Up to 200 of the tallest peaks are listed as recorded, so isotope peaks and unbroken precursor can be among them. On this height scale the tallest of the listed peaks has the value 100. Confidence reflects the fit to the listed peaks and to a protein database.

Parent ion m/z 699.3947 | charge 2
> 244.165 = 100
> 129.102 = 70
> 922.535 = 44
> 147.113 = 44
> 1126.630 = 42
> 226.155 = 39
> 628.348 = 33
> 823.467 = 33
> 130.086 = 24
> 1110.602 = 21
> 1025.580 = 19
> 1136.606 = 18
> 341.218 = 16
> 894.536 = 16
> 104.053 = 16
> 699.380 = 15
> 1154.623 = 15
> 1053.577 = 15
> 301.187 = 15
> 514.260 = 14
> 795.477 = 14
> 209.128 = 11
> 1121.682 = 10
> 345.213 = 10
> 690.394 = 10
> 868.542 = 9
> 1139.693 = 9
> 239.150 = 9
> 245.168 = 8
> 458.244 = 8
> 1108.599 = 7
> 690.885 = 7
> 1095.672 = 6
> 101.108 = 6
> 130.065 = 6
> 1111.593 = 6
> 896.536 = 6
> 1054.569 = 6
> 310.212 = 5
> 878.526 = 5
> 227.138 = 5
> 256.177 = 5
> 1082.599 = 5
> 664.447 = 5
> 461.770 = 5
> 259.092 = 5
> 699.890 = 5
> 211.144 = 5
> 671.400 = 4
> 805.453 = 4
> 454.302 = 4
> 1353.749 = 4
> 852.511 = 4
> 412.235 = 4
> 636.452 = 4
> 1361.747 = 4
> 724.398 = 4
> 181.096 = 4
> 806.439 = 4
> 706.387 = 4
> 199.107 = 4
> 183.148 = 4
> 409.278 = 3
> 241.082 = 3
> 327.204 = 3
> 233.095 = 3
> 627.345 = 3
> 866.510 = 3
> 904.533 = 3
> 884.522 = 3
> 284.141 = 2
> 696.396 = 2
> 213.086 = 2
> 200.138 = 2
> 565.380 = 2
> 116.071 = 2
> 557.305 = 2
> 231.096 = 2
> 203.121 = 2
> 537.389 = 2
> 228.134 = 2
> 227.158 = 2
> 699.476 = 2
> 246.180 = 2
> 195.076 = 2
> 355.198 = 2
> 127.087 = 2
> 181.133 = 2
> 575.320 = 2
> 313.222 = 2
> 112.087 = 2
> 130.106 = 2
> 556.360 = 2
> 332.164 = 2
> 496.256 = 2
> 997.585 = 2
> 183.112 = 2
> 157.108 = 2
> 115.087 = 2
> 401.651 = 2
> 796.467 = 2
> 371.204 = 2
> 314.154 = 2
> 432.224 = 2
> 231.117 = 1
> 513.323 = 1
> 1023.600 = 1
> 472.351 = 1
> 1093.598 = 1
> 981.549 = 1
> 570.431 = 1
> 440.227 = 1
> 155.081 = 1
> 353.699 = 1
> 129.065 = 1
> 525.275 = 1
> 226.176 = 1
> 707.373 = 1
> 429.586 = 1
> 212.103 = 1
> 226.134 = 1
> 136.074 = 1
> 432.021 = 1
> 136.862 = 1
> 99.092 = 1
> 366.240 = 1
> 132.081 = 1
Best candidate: EEVRPLVVMTPK
Conf.: 0.99
Modifications: none; Formula: C62H108N16O18S; Bond coverage: 8 of 11; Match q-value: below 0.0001; Protein: 2-oxoglutarate dehydrogenase E1 component (sucA, A0A0B6AC52); Species: Priestia megaterium; Precursor neutral mass: 1396.775 Da
Identified fragments: 101.11 is imm K | 104.05 is imm M | 112.09 is imm R-NH3 | 129.10 is y1-H2O | 130.09 is y1-NH3 | 130.11 is y1-H2O isotope | 147.11 is y1 | 181.10 is internal-TP-H2O | 183.15 is internal-PL-CO | 199.11 is internal-TP | 203.12 is internal-VM-CO | 211.14 is internal-PL | 226.16 is y2-H2O | 227.14 is y2-NH3 | 227.16 is y2-H2O isotope | 231.10 is a2 | 231.12 is internal-VM | 233.10 is internal-MT | 241.08 is b2-H2O | 244.17 is y2 | 245.17 is y2 isotope | 256.18 is internal-VR | 259.09 is b2 | 310.21 is internal-PLV | 314.15 is internal-VMT-H2O | 327.20 is y3-H2O | 332.16 is internal-VMT | 345.21 is y3 | 353.70 is b6-H2O 2+ | 409.28 is internal-PLVV | 412.24 is b7 2+ | 458.24 is y4-H2O | 461.77 is b8 2+ | 496.26 is b4-H2O | 514.26 is b4 | 557.31 is y5-H2O | 575.32 is y5 | 690.39 is precursor-H2O 2+ | 690.89 is precursor-NH3 2+ | 706.39 is b6-H2O | 707.37 is b6-NH3 | 724.40 is b6 | 795.48 is a7 | 805.45 is b7-H2O | 806.44 is b7-NH3 | 823.47 is b7 | 866.51 is y8-H2O | 884.52 is y8 | 894.54 is a8 | 922.54 is b8 | 1023.60 is y9-NH3 | 1025.58 is a9 | 1053.58 is b9 | 1121.68 is y10-H2O | 1126.63 is a10 | 1136.61 is b10-H2O | 1139.69 is y10 | 1154.62 is b10

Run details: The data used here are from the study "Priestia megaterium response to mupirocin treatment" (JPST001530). organism=Priestia megaterium NBRC 15308 = ATCC 14581. Sample conditions: strain: NBRC 15308 (ATCC 14581). Digestion enzyme: trypsin. MS instrument: Q Exactive.